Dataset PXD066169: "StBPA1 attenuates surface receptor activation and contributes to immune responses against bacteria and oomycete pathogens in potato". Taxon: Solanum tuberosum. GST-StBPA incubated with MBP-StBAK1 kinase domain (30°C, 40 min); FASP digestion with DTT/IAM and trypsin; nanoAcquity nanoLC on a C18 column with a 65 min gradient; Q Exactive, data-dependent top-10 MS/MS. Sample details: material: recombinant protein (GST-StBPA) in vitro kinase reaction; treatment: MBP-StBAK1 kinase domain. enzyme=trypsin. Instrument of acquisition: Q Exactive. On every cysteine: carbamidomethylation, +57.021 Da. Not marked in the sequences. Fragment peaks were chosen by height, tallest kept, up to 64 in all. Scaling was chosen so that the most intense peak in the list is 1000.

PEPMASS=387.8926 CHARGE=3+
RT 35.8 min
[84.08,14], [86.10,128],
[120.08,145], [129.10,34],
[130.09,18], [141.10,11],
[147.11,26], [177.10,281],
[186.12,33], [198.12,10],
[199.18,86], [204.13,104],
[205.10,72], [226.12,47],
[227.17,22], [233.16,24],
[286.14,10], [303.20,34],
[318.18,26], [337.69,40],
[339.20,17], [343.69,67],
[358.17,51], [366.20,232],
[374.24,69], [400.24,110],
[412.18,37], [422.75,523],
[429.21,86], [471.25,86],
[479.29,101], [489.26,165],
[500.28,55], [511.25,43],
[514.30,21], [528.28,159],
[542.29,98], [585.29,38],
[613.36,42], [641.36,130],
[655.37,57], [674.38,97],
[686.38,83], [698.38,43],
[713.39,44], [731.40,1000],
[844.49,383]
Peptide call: GFILGKDAVNK
Estimated probability: 0.99
Lower-ranked matches: n/a
Modified residues: none
Calculated monoisotopic mass: 1160.6554 Da
Mass error: +0.5 ppm
Share of listed intensity explained: 69%
Cleavages seen: 5 of 10
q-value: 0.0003
Protein: RRM domain-containing protein (KY290_018195, A0ABQ7VDH4)
Position in protein: 118-128
Protein's organism: Solanum tuberosum
Precursor neutral mass: 1160.656 Da
Order not shown by the fragments: G1-F2, L4-G5, K6-D7, A8-N10
Ions assigned: {"84.08": "imm K-NH3", "86.10": "imm L/I", "120.08": "imm F", "129.10": "y1-H2O+", "130.09": "y1-NH3+", "147.11": "y1+", "177.10": "a2+", "186.12": "internal GK", "199.18": "internal IL-CO", "205.10": "b2+", "227.17": "internal IL", "286.14": "internal DAV", "318.18": "b3+", "337.69": "y6++", "366.20": "b7++", "422.75": "y8++", "479.29": "y9++", "528.28": "y5-H2O+", "674.38": "y6+", "713.39": "b7-H2O+", "731.40": "b7+", "844.49": "y8+"}